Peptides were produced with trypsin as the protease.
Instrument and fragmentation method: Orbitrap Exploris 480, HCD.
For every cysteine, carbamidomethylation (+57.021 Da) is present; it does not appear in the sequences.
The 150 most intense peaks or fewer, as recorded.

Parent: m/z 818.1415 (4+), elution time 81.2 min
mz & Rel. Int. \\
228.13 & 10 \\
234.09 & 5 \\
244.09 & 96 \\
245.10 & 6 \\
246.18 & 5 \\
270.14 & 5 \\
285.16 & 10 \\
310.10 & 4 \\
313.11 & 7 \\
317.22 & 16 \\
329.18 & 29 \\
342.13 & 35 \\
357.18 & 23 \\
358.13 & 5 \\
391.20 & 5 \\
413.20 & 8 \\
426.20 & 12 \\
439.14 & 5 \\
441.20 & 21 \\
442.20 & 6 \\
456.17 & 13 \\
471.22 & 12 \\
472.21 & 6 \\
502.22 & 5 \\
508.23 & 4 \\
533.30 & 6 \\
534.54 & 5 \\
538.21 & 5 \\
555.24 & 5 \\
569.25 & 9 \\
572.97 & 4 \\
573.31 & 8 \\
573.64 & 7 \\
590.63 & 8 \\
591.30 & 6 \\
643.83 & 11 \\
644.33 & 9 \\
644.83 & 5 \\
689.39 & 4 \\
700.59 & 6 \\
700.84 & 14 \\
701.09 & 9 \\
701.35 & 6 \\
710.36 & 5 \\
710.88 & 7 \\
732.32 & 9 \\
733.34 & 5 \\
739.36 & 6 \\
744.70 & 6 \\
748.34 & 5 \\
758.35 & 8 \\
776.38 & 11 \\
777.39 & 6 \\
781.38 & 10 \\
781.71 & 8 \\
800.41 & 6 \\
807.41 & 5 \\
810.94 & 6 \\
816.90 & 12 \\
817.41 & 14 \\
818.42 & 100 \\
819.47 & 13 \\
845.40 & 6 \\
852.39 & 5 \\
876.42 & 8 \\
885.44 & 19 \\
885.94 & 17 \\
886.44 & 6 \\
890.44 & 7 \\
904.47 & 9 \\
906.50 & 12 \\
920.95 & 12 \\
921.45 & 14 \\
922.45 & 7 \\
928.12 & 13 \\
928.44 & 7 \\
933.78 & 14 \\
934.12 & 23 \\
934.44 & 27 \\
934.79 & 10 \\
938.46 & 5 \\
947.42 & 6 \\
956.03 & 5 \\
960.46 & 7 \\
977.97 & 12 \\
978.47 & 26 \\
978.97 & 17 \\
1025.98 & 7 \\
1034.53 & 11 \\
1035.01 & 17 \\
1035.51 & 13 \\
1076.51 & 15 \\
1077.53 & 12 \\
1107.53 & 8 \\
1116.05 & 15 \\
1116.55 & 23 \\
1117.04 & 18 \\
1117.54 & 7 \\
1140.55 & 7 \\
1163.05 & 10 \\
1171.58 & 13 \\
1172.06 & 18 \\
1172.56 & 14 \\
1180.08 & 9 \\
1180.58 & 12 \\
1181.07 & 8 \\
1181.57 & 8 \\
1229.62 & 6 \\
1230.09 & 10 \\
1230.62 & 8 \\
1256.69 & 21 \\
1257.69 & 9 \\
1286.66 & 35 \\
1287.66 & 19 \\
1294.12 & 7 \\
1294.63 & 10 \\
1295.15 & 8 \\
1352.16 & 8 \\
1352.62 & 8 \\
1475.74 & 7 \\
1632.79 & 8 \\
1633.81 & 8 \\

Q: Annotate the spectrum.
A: 246.18 y2+ | 317.22 y3+ | 533.30 y5+ | 776.38 y7+ | 904.47 y8+ | 1076.51 y10+ | 1286.66 y12+ | 643.83 y12++ | 1632.79 y16+ | 885.44 y17++ | 590.63 y17+++ | 920.95 y18++ | 977.97 y19++ | 1034.53 y20++ | 1116.05 y21++ | 1180.08 y22++ | 1229.62 y23++ | 1294.12 y24++ | 933.78 y26+++ | 244.09 b3+ | 357.18 b4+ | 471.22 b5+ | 758.35 y7-H2O+ | 1171.58 y11-H2O+ | 876.42 y17-H2O++ | 1107.53 y21-NH3++ | 329.18 a4+ | 285.16 internal GIN | 342.13 internal PDE | 391.20 internal VQY | 441.20 internal PDEV | 456.17 internal NPDE | 732.32 internal PDEVQY | 245.10 b3+ iso1 | 644.33 y12++ iso1 | 644.83 y12++ iso2 | 777.39 y7+ iso1 | 885.94 y17++ iso1 | 886.44 y17++ iso2 | 921.45 y18++ iso1 | 978.47 y19++ iso1 | 978.97 y19++ iso2 | 1116.55 y21++ iso1 | 1117.04 y21++ iso2 | 1117.54 y21++ iso3 | 1180.58 y22++ iso1 | 1181.07 y22++ iso2 | 1181.57 y22++ iso3 | 1287.66 y12+ iso1

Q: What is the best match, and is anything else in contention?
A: DAGINPDEVQYLNAHGTSTPLGDKNETDAVK (prob. 99%)

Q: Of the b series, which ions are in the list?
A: b3, b4 and b5.

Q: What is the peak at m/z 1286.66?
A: Ion y12+ is the peak at m/z 1286.66: the last 12 residues (PLGDKNETDAVK), charge 1+.

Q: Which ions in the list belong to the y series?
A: y2, y3, y5, y7, y8, y10, y12, y16, y17, y18, y19, y20, y21, y22, y23, y24 and y26.